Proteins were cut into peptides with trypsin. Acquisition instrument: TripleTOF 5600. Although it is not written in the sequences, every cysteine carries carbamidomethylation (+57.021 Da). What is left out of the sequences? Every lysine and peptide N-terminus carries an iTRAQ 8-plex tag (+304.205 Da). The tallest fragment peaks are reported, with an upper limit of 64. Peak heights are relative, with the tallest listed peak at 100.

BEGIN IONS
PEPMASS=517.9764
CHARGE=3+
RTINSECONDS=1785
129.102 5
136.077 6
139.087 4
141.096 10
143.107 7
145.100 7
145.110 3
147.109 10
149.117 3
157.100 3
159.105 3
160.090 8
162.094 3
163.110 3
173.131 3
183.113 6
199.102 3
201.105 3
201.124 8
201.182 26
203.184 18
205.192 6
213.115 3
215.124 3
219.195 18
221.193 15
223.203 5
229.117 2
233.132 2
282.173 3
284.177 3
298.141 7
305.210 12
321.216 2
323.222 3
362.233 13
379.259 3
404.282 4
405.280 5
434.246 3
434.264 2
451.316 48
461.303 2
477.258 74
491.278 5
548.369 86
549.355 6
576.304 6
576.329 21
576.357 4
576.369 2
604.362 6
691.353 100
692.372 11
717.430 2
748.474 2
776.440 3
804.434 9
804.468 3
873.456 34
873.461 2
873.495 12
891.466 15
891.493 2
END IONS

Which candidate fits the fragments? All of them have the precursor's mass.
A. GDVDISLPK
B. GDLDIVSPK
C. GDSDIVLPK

A, sequence GDVDISLPK. Match counts for b and y ions: 8 for A, 4 for B and 5 for C.

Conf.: 99%
Peak annotations: 451.316 -> y1, 548.369 -> y2, 362.233 -> b1, 477.258 -> b2, 576.329 -> b3, 691.353 -> b4, 804.434 -> b5, 891.466 -> b6, 873.461 -> b6-18, 776.440 -> a5, 183.113 -> internal-IS-18, 201.124 -> internal-IS, 229.117 -> internal-DI, 305.210 -> cleaved tag